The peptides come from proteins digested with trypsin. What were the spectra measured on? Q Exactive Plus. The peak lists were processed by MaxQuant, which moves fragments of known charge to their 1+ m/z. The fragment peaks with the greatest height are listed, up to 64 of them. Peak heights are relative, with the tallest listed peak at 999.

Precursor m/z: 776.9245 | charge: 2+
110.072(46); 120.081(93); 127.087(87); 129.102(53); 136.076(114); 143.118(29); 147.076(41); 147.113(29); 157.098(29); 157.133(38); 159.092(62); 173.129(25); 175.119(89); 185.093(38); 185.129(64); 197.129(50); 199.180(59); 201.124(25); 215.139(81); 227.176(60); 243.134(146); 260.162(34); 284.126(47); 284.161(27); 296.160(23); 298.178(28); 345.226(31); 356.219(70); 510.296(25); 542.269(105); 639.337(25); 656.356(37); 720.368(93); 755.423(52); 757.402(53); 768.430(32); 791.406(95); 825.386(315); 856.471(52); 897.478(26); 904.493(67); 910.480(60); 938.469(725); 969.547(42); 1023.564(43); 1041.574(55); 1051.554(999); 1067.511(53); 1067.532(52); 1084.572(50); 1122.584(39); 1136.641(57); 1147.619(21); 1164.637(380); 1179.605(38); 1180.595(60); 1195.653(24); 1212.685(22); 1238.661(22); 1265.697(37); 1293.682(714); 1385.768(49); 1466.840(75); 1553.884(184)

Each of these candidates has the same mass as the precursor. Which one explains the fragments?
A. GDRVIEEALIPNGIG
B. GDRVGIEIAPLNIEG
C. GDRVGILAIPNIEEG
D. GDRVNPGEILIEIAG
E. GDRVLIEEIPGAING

Choice D (GDRVNPGEILIEIAG). Matched b and y ions: 0 for A, 0 for B, 0 for C, 8 for D and 0 for E.

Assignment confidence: highly likely
Assigned peaks: y2 = 147.076, internal-IA-CO = 157.133, internal-IA = 185.129, internal-IL-CO = 199.180, internal-EI-CO = 215.139, internal-IL = 227.176, internal-EI = 243.134, y3 = 260.162, internal-PGE = 284.126, internal-EIL = 356.219, internal-PGEIL = 510.296, b5 = 542.269, b8 = 825.386, a9 = 910.480, b9 = 938.469, a10 = 1023.564, b10 = 1051.554, a11 = 1136.641, b11-NH3 = 1147.619, b11 = 1164.637, b12 = 1293.682